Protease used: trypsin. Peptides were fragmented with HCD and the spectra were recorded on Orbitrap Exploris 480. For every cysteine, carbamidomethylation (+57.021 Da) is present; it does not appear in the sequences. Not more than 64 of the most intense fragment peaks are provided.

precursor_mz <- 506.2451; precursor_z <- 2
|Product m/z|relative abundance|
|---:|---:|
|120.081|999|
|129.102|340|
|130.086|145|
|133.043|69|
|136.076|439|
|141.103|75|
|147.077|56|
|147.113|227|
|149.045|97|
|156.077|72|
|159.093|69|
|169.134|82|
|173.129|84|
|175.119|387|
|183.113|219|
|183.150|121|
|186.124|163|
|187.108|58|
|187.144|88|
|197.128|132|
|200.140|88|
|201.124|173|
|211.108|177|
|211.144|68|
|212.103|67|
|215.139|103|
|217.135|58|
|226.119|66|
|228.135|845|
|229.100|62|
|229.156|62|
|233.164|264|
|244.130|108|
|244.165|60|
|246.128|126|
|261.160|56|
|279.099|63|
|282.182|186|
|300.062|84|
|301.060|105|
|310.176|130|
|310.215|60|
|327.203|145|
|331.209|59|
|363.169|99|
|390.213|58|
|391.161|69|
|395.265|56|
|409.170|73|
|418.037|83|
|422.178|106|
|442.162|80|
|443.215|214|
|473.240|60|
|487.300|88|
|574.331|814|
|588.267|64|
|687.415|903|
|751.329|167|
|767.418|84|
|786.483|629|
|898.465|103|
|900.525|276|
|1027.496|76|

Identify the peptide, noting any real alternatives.
FLYDYYK - almost certain, 99%

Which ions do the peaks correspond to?
120.081 [immonium F]; 129.102 [y1-H2O]; 130.086 [y1-NH3]; 136.076 [immonium Y]; 147.113 [y1]; 233.164 [a2]; 261.160 [b2]; 310.176 [y2]; 442.162 [YDY internal]; 473.240 [y3]; 588.267 [y4]; 751.329 [y5]

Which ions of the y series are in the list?
y1, y2, y3, y4 and y5.

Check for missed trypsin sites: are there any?
It has none.

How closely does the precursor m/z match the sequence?
Theory gives m/z 506.2447; the error is then +0.7 ppm.